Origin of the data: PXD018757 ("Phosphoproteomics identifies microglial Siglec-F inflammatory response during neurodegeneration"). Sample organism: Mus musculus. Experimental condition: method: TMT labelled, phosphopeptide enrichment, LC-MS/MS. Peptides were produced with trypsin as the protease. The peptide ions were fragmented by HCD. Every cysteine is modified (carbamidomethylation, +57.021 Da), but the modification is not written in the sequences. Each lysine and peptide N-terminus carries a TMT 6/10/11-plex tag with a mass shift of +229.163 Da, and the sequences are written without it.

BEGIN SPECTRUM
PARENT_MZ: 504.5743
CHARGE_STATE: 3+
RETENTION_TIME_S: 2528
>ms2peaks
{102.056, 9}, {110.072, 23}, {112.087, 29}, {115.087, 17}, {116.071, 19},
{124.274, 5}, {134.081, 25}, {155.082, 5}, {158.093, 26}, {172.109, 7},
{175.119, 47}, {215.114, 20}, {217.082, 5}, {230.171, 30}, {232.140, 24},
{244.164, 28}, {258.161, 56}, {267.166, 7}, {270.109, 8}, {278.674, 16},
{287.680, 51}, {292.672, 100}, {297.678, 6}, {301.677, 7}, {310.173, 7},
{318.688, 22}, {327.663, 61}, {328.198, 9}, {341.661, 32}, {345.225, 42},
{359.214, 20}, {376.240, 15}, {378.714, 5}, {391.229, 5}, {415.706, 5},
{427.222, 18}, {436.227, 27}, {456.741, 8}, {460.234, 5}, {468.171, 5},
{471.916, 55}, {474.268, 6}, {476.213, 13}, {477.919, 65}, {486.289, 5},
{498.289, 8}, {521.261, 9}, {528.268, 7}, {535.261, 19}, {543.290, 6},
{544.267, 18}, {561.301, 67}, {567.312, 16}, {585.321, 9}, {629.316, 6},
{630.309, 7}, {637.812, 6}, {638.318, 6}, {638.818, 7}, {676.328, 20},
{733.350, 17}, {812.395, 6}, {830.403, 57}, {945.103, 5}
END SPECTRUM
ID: ERS[+79.9663]PGDSELGR (prob. 99%)
Modified residues: phosphorylation on S3; Theoretical neutral mass: 1510.6980 Da; Error: +2.0 ppm; Bond coverage: 10 of 10; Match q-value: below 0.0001; Protein match: Nucleolar protein 4-like (Nol4l, Q3UH85)
Labelled peaks:
  102.056 immonium E
  112.087 immonium R-17
  155.082 internal PG
  158.093 y1-17
  175.119 y1
  215.114 y2-17
  217.082 internal SE
  230.171 whole tag
  232.140 y2
  258.161 b2^2
  270.109 internal PGD
  292.672 b3-98^2
  328.198 y3-17
  341.661 b3^2
  345.225 y3
  359.214 b1
  415.706 y8^2
  427.222 b6-98^2
  471.916 precursor-98^3
  474.268 y4
  476.213 b6^2
  498.289 b2-17
  528.268 y10-98^2
  535.261 b8-98^2
  543.290 y5-18
  561.301 y5
  676.328 y6
  733.350 y7
  812.395 y8-18
  830.403 y8